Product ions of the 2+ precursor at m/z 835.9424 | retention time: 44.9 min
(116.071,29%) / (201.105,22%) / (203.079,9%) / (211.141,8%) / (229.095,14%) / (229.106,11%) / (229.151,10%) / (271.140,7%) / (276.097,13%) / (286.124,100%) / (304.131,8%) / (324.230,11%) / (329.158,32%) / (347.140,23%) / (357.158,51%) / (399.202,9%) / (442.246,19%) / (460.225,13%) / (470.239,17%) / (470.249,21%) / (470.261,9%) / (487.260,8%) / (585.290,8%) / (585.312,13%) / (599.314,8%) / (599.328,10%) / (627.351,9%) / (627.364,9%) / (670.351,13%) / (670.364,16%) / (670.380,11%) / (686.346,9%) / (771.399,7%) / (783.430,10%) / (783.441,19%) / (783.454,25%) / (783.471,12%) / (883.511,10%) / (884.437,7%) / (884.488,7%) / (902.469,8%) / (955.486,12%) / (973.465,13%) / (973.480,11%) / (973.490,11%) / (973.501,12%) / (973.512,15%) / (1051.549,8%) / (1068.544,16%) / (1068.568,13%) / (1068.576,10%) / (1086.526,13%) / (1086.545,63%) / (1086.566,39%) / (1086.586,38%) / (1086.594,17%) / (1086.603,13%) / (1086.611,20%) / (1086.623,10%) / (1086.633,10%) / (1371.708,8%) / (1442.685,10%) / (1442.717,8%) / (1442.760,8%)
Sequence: MATPLLM(+15.99)QALPMGALP [99%]
Mods: oxidation on M7 | Calculated monoisotopic mass: 1669.8605 Da | Explained intensity: 43% | Bonds covered: 9 of 15 | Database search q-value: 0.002 | Protein: HLA class II histocompatibility antigen gamma chain (CD74, P04233) | Species: Homo sapiens | Order taken from the database: M1-A2, P4-L6, M7-Q8, P11-G13
Fragment ions: 286.124: b3-H2O; 357.158: int PMGA; 1086.566: b10; 116.071: y1; 347.140: int M(+15.99)QA; 470.239: int PMGAL; 670.364: int PLLM(+15.99)QA; 1068.568: b10-H2O; 460.225: int LM(+15.99)QA; 585.312: y6; 955.486: b9-H2O; 973.480: b9; 324.230: int PLL; 229.151: y2; 627.351: b6; 203.079: b2; 399.202: int LPMG; 1442.717: b14; 211.141: y2-H2O; 902.469: b8; 599.314: int PLLM(+15.99)Q; 1371.708: b13; 304.131: b3; 884.437: b8-H2O

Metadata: The sample is from Homo sapiens. HLA-DQ affinity purification with SPVL3 antibody from cell pellets, acid elution, offline C18 RP-HPLC fractionation at pH 2 (2-min fractions), with iRT peptides added; nanoLC C18 gradient, TripleTOF 5600, positive mode IDA with CID. Experimental condition: run type: fraction series; strain: IHW09023; material: HLA-homozygous B lymphoblastoid cells; medium: RPMI with 15% fetal bovine serum and sodium pyruvate; extract: HLA-DQ-bound peptides (SPVL3 antibody affinity eluate); fraction: RP-HPLC fraction 26. The peptides were measured without protease digestion. The measurements were made on TripleTOF 5600.